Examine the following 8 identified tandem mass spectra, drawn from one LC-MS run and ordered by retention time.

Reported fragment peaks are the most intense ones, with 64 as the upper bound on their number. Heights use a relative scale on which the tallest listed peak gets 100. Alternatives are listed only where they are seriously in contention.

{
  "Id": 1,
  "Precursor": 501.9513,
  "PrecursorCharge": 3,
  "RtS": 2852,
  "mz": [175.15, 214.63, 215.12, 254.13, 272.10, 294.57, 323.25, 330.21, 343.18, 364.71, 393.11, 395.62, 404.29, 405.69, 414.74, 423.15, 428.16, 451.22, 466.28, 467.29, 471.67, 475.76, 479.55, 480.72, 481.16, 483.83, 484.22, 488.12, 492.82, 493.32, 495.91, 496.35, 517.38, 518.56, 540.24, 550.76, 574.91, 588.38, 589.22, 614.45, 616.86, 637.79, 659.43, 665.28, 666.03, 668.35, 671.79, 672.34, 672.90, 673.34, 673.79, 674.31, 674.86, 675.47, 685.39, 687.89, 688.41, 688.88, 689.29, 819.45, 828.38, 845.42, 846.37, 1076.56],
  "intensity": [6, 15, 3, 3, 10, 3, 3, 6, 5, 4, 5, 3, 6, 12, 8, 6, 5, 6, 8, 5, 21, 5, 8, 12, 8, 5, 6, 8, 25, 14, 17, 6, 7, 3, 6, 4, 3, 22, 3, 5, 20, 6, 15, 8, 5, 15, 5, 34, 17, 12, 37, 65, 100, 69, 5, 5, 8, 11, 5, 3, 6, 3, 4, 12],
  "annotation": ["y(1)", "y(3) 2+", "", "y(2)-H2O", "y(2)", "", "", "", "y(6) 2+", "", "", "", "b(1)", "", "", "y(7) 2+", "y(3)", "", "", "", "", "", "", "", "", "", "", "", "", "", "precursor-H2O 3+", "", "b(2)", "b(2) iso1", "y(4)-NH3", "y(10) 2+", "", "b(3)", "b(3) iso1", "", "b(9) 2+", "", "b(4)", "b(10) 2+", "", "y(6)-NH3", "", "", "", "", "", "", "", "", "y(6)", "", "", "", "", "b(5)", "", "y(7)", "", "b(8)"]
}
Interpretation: [TMTpro]-VLAAC[Carbamidomethyl]GAERPR
Assignment confidence: 0.99
Formula: C57[13C]7H111N19[15N]2O18S
Source protein: ABC-type Fe3+-hydroxamate transport system, periplasmic component (KY5_1417c, A0A291Q4L5)
Taxon: Streptomyces formicae

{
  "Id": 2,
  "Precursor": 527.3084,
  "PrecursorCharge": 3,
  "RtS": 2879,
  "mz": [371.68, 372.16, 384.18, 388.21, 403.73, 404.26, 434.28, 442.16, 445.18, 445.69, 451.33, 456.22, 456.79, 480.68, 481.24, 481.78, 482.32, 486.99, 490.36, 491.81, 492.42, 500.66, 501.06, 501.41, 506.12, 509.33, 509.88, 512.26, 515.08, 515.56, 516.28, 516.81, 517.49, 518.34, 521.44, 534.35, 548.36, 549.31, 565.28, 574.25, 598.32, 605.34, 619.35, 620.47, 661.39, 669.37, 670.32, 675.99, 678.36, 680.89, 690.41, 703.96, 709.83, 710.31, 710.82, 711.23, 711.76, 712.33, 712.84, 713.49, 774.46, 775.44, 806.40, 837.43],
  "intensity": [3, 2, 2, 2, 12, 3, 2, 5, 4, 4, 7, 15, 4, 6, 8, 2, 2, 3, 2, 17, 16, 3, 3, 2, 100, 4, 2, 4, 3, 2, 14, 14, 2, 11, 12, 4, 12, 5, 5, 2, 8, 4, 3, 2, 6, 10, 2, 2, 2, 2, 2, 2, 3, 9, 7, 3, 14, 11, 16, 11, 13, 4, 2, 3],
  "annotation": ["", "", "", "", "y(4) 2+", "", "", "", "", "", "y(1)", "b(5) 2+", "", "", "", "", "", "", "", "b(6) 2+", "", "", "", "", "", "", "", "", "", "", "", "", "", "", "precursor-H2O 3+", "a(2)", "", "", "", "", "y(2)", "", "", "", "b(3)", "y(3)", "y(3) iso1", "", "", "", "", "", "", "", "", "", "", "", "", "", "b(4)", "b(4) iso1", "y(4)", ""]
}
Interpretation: [TMTpro]-EQVLHAM[Oxidation]K[TMTpro]
Assignment confidence: 0.99
Formula: C57[13C]14H120N14[15N]4O19S
Source protein: Lysine--tRNA ligase (lysS, A0A291QD73)
Taxon: Streptomyces formicae

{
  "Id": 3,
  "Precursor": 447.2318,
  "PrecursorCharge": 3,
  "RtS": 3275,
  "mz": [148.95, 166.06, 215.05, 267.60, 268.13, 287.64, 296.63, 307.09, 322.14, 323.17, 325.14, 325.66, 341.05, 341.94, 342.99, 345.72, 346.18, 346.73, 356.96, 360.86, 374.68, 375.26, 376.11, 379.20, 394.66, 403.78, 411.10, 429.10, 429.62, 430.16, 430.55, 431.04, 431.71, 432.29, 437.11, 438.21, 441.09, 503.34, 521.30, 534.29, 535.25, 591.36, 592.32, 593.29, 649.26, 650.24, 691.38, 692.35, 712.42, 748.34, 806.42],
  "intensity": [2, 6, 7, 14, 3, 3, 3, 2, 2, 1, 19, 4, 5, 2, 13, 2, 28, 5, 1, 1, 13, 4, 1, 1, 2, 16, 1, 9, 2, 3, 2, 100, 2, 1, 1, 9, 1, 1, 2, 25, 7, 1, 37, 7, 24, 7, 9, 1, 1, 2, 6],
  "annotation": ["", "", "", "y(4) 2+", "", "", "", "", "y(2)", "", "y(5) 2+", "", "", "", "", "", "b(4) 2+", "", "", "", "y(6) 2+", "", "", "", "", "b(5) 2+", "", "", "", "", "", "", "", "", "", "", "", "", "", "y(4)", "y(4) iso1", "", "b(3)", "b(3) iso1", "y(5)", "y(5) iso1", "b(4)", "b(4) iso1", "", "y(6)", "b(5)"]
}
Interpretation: [TMTpro]-ESAVDPDFR
Assignment confidence: 0.99
Formula: C52[13C]7H91N13[15N]2O20
Source protein: Radical SAM domain protein (KY5_6968c, A0A291QKE9)
Taxon: Streptomyces formicae

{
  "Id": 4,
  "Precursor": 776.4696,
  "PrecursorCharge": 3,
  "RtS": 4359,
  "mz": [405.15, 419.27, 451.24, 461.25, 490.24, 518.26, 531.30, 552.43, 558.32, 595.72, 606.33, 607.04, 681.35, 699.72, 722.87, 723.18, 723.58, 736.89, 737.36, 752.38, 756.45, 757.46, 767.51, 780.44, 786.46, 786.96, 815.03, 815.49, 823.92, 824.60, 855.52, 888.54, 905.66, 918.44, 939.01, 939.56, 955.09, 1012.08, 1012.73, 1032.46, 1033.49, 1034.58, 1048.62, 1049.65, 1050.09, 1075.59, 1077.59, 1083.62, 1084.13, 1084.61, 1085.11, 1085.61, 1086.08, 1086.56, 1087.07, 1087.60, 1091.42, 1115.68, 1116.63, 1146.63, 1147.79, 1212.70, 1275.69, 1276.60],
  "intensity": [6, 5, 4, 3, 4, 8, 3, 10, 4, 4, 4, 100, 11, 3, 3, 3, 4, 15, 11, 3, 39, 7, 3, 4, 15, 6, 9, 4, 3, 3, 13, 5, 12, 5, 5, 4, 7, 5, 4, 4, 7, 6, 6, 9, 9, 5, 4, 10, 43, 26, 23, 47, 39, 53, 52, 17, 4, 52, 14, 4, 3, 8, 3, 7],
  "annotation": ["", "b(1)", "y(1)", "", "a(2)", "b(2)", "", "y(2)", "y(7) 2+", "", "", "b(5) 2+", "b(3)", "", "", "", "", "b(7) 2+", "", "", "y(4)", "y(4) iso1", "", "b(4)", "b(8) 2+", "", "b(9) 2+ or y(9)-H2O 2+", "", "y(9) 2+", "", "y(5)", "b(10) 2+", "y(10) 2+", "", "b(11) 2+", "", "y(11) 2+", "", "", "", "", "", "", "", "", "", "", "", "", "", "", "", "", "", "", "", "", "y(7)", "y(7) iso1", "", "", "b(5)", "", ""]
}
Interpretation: [TMTpro]-NVYVK[TMTpro]PYVGFTK[TMTpro]
Assignment confidence: 0.99
Formula: C93[13C]21H178N18[15N]6O26
Source protein: Cell shape-determining protein MreC (KY5_2724c, A0A291Q7Z6)
Taxon: Streptomyces formicae

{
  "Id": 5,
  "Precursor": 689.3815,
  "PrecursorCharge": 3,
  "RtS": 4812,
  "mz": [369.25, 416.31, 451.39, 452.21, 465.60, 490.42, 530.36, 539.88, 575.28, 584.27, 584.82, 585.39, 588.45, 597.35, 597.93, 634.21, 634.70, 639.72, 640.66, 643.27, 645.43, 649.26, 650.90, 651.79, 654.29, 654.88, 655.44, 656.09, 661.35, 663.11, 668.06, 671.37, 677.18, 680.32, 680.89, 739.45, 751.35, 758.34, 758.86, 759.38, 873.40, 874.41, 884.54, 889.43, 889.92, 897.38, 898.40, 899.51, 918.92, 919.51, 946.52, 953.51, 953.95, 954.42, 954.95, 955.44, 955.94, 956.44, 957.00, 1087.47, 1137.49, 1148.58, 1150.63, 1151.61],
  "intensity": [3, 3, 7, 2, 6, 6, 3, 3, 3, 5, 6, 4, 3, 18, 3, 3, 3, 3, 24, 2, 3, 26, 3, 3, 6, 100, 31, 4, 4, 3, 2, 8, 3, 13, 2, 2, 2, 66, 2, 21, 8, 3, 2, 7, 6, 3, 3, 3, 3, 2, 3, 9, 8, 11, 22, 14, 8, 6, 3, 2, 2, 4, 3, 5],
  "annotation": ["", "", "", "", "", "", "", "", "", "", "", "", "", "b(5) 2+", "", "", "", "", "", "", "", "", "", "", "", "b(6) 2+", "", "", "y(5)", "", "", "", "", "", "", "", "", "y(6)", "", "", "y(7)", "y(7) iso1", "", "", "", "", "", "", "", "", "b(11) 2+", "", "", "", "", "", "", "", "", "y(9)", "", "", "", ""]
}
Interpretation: [TMTpro]-K[TMTpro]IEVDDPWGWGR
Assignment confidence: 0.99
Formula: C83[13C]14H146N20[15N]4O25
Source protein: Cytochrome c oxidase subunit 1 (KY5_7866c, A0A291QN16)
Taxon: Streptomyces formicae

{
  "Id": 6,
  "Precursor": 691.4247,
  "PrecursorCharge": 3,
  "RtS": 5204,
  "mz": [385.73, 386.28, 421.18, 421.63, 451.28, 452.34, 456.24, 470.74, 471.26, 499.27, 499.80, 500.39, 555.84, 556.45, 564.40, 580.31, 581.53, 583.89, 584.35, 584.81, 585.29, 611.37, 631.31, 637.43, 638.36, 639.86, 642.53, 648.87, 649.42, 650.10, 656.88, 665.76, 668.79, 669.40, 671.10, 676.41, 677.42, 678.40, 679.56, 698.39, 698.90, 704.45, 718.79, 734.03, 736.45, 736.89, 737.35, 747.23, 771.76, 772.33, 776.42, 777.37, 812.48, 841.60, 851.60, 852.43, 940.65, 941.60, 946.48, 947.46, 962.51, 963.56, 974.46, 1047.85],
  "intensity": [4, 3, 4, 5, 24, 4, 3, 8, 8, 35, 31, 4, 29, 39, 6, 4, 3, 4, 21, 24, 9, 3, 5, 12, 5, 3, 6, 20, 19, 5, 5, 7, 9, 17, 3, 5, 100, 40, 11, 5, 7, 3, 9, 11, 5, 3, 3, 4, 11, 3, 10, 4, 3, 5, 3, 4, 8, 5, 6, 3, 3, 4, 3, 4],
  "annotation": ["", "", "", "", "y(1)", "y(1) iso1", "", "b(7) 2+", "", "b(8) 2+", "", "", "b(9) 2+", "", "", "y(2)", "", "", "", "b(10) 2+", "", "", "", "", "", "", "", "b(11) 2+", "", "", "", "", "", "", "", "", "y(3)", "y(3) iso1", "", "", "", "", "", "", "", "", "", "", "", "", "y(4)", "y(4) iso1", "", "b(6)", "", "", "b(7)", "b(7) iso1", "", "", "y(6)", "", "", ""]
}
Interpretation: [TMTpro]-APVVVAVGLGEVPEK[TMTpro]
Assignment confidence: 0.99
Formula: C83[13C]14H164N18[15N]4O26
Source protein: Probable cytosol aminopeptidase (pepA, A0A291Q6F0)
Taxon: Streptomyces formicae

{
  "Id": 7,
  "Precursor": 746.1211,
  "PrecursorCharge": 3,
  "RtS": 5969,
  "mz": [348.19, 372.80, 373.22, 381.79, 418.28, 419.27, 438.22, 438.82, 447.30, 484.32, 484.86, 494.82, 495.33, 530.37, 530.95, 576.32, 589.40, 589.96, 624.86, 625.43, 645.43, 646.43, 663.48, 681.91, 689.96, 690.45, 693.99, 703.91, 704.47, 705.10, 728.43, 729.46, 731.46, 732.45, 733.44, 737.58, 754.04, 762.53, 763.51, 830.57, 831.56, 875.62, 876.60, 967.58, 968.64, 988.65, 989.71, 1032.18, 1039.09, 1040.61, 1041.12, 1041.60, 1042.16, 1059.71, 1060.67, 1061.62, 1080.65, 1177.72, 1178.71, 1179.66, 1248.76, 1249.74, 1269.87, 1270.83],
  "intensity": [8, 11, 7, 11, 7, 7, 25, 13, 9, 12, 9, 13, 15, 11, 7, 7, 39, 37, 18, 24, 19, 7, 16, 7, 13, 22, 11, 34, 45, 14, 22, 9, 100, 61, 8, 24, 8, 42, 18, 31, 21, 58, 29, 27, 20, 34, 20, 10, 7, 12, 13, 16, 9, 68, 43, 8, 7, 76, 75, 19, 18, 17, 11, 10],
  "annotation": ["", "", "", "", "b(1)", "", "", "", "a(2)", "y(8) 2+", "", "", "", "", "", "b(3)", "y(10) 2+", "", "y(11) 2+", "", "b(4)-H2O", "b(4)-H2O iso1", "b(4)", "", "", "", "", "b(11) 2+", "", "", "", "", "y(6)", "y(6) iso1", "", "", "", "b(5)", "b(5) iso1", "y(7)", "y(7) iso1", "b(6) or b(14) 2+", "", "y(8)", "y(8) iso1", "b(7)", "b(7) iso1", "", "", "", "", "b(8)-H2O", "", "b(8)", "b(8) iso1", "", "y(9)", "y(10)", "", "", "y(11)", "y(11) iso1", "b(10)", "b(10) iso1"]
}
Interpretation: [TMTpro]-LGTSVLIAPLHVPFQLAR
Assignment confidence: 0.99
Formula: C99[13C]7H175N25[15N]2O25
Source protein: Hydride transferase 1 (KY5_1235, A0A291Q409)
Taxon: Streptomyces formicae

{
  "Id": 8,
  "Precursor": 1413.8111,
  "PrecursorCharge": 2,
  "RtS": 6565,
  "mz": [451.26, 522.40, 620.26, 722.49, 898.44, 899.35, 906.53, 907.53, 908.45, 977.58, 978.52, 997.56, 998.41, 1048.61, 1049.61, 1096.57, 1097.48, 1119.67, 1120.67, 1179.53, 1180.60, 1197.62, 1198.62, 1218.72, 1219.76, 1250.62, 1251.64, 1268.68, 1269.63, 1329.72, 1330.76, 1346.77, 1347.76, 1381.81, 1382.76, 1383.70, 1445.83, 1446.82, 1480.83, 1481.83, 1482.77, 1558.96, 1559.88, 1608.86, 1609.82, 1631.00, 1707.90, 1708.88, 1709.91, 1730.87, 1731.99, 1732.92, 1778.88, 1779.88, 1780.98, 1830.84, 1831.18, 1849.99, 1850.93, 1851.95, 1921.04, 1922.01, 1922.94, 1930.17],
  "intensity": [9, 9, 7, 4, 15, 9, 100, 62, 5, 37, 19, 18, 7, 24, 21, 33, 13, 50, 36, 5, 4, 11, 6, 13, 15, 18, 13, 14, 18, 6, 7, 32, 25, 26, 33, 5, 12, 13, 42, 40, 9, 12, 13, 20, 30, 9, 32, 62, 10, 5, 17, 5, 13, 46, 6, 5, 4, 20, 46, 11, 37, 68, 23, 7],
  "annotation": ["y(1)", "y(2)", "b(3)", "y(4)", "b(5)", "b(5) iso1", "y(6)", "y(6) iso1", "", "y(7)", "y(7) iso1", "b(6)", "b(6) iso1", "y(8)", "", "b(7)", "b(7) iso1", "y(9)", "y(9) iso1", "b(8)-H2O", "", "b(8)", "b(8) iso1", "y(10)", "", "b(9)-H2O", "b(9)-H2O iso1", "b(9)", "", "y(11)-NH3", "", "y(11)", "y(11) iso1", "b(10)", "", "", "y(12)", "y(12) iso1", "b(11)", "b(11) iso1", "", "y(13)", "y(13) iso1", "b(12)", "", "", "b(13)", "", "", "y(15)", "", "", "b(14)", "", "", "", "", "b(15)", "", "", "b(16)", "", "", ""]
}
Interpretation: [TMTpro]-SLDYDVVTALVQVAAAPSSIAK[TMTpro]
Assignment confidence: 0.99
Formula: C115[13C]14H214N26[15N]4O39
Source protein: Adenylosuccinate lyase (KY5_0401, A0A291Q115)
Taxon: Streptomyces formicae

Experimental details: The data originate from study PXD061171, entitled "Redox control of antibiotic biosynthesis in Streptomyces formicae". The sample analysed here came from Streptomyces formicae. The study examines how the formicamycin biosynthetic gene cluster in Streptomyces formicae is regulated by its pathway-specific regulators, including the redox-sensitive MarR-family repressor ForJ. Whole-cell proteomics compared wild type with a forJ deletion mutant grown on solid medium, using TMT16plex multiplexing with high-pH reversed-phase fractionation. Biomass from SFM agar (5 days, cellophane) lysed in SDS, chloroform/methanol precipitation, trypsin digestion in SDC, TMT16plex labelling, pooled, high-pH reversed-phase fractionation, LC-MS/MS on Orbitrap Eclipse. Conditions of this sample: material: whole-cell biomass; medium: SFM agar; time: 5 days growth. Digestion protease: trypsin. The peptide ions were fragmented by CID; the mass spectrometer was Orbitrap Eclipse. Fragments were measured at unit resolution, so match them within 0.5 m/z.